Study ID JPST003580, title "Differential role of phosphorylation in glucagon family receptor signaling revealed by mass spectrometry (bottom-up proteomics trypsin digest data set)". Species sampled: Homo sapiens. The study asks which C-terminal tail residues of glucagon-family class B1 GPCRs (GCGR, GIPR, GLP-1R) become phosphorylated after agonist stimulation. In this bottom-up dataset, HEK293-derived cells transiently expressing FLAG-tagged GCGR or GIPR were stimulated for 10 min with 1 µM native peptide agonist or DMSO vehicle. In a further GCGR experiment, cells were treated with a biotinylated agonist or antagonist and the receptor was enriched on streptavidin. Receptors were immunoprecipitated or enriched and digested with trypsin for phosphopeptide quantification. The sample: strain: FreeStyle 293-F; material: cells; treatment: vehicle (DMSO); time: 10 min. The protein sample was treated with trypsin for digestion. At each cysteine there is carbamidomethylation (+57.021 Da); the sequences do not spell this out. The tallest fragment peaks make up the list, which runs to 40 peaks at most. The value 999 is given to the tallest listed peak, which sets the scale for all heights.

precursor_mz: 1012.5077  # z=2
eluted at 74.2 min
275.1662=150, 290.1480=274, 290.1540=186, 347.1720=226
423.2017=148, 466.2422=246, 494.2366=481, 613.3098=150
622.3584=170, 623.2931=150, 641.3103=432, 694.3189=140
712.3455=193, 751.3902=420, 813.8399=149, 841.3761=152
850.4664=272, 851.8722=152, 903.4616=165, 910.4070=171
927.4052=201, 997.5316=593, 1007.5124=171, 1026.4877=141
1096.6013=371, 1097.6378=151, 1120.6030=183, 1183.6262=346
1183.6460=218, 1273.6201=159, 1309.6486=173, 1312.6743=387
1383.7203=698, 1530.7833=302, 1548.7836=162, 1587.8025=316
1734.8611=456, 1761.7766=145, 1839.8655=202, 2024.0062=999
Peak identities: y2 +QK (275.1662), y5 +TFV (622.3584), y6 +E (751.3902), y7 +V (850.4664), y8 +F (997.5316), y9 +V (1096.6013), y10 +S (1183.6262), y11 +E (1312.6743), y12 +A (1383.7203), y13 +F (1530.7833), y14 +G (1587.8025), y15 +F (1734.8611), y16^2 +A (903.4616), b3 +FAA (290.1480), b5 +FG (494.2366), b6 +F (641.3103), b7 +A (712.3455), b8 +E (841.3761), b12 (1273.6201), b6-H2O (623.2931), b9-H2O (910.4070), a5 (466.2422), a6 (613.3098), precursor (2024.0062), AAFG internal (347.1720), AFGF internal (423.2017)
Best hit: FAAFGFAESVFVETFVQK (99%)
Modified residues: none
Formula: C99H138N20O26
Precursor mass error: -4.1 ppm
Matched intensity: 78%
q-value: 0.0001
Species: Homo sapiens
Measured neutral mass: 2023.001 Da
Order not fixed by the main ion series: F1-A2, T14-V16, Q17-K18